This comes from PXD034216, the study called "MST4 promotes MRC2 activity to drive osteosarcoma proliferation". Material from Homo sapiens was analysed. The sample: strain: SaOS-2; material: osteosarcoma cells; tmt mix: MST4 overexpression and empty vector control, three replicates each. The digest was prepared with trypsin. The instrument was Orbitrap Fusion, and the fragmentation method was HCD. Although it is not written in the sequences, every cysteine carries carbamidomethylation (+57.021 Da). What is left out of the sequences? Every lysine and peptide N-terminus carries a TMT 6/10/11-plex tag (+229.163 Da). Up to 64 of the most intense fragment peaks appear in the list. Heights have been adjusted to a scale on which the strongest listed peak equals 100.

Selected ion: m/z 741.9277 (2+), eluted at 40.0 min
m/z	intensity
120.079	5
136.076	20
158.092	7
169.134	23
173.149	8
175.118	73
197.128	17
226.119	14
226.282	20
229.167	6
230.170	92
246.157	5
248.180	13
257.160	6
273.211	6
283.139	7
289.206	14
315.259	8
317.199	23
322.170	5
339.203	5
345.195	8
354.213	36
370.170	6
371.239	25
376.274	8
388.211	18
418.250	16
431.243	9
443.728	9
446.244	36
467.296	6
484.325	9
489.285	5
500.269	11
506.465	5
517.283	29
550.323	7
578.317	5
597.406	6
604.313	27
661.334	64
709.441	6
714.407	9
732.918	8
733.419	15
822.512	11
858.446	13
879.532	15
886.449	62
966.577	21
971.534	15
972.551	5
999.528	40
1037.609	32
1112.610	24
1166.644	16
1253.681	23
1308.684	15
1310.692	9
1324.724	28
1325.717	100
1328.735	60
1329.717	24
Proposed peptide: SEASGPQLLPVR, firm
Elemental formula: C62[13C]4H112N17[15N]O20
Mass error: +0.2 ppm
Cleavages seen: 9 of 11
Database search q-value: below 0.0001
Protein: NAD kinase 2, mitochondrial (NADK2, Q4G0N4)
Protein positions: 262-273
Order not shown by the fragments: P6-Q7, P10-V11
Annotated peaks: 158.092 [y(1)-NH3], 169.134 [int(PV-CO)], 175.118 [y(1)], 197.128 [int(PV)], 226.119 [int(PQ)], 230.170 [cleaved tag], 257.160 [y(2)-NH3], 283.139 [int(GPQ)], 289.206 [a(1)], 317.199 [b(1)], 339.203 [int(PQL)], 354.213 [y(3)-NH3], 370.170 [int(SGPQ)], 371.239 [y(3)], 418.250 [a(2)], 446.244 [b(2)], 467.296 [y(4)-NH3], 484.325 [y(4)], 489.285 [a(3)], 517.283 [b(3)], 597.406 [y(5)], 604.313 [b(4)], 661.334 [b(5)], 732.918 [p-H2O++], 733.419 [p-NH3++], 822.512 [y(7)], 858.446 [a(7)], 879.532 [y(8)], 886.449 [b(7)], 966.577 [y(9)], 971.534 [a(8)], 999.528 [b(8)], 1037.609 [y(10)], 1112.610 [b(9)], 1166.644 [y(11)]